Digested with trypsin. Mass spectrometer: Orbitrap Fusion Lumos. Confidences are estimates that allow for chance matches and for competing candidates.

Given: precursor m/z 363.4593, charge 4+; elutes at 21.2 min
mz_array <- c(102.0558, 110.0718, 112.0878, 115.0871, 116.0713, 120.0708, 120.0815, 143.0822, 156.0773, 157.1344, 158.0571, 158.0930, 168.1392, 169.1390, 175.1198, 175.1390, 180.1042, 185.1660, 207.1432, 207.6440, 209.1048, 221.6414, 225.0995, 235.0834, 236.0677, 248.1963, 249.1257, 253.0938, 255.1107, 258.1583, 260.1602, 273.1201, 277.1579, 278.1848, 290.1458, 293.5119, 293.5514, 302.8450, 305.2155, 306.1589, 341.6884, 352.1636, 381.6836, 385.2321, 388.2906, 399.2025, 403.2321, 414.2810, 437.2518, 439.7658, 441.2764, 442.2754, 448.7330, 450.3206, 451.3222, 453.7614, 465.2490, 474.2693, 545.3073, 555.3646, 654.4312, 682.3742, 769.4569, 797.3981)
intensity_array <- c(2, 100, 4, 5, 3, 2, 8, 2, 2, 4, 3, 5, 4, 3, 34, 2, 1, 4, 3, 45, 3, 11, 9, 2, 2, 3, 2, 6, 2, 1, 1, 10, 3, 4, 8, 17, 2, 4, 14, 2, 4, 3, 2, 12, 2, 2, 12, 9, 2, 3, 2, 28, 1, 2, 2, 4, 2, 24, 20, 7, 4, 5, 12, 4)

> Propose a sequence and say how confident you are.
(tmtpro)-HLVDHAAIDR (0.99)

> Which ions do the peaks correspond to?
175.1198 -> y1 | 290.1458 -> y2 | 403.2321 -> y3 | 474.2693 -> y4 | 545.3073 -> y5 | 682.3742 -> y6 | 341.6884 -> y6++ | 797.3981 -> y7 | 399.2025 -> y7++ | 448.7330 -> y8++ | 442.2754 -> b1 | 221.6414 -> b1++ | 555.3646 -> b2 | 278.1848 -> b2++ | 654.4312 -> b3 | 769.4569 -> b4 | 385.2321 -> b4++ | 453.7614 -> b5++ | 302.8450 -> b5+++ | 158.0930 -> y1-NH3 | 273.1201 -> y2-NH3 | 414.2810 -> a1 | 115.0871 -> AA-CO internal | 143.0822 -> AA internal | 209.1048 -> HA internal | 225.0995 -> DH-CO internal | 253.0938 -> DH internal | 352.1636 -> VDH internal | 465.2490 -> LVDH internal | 110.0718 -> imm. H | 112.0878 -> imm. R-NH3 | 305.2155 -> cleaved tag

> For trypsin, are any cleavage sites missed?
No.

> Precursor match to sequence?
Theoretical m/z = 363.4576, thus error = +4.7 ppm.

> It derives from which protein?
Echinoderm microtubule-associated protein-like 5 (Eml5, Q8BQM8), residues 1864 to 1873.

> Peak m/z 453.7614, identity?
Peak m/z 453.7614 -> b5++: the first 5 residues (HLVDH), charge 2+.